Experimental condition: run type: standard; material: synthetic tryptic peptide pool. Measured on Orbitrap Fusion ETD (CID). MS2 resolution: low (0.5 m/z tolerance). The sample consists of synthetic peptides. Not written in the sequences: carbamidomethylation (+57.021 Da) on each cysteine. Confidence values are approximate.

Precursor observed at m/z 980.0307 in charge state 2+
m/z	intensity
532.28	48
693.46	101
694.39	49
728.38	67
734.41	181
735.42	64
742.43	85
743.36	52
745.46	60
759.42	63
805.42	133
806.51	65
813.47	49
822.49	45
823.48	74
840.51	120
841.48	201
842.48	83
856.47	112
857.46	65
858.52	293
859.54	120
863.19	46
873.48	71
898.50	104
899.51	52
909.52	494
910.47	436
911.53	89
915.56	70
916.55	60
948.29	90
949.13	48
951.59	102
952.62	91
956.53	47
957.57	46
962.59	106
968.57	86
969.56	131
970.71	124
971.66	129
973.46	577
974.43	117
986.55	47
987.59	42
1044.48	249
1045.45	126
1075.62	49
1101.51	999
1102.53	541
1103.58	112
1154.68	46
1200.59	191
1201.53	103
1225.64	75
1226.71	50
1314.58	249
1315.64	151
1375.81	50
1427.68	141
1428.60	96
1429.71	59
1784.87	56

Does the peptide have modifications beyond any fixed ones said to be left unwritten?
The answer is yes: oxidation on M15.

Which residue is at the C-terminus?
Arginine [R].

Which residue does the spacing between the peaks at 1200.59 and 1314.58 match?
Subtraction gives 113.99, which matches the residue mass of asparagine (N) (114.04).

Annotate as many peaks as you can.
y7 = 734.41; y8 = 805.42; y10 = 973.46; y11 = 1044.48; y12 = 1101.51; y13 = 1200.59; y14 = 1314.58; y15 = 1427.68; y18++ = 863.19; b5 = 532.28; b7 = 759.42; b8 = 858.52; b9 = 915.56; b10 = 986.55; b12 = 1154.68; b13 = 1225.64; b15 = 1429.71; b19 = 1784.87; y10-NH3 = 956.53; b7-NH3 = 742.43; b8-H2O = 840.51; b8-NH3 = 841.48; b9-NH3 = 898.50; b10-H2O = 968.57; b10-NH3 = 969.56; y7 iso1 = 735.42; b7-NH3 iso1 = 743.36; b8-NH3 iso1 = 842.48; b8 iso1 = 859.54; b9-NH3 iso1 = 899.51; y10 iso1 = 974.43; y11 iso1 = 1045.45; y12 iso1 = 1102.53; y13 iso1 = 1201.53; b13 iso1 = 1226.71; y14 iso1 = 1315.64; y15 iso1 = 1428.60

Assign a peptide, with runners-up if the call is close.
1. FSLAILNVGAPAAGM(+15.99)NAAVR	99%

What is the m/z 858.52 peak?
The ion b8 accounts for m/z 858.52: the first 8 residues (FSLAILNV), charge 1+.

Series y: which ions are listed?
y7, y8, y10, y11, y12, y13, y14, y15 and y18.

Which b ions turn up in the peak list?
b5, b7, b8, b9, b10, b12, b13, b15 and b19.

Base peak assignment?
The signal at m/z 1101.51 corresponds to y12, namely the last 12 residues (GAPAAGMNAAVR), charge 1+.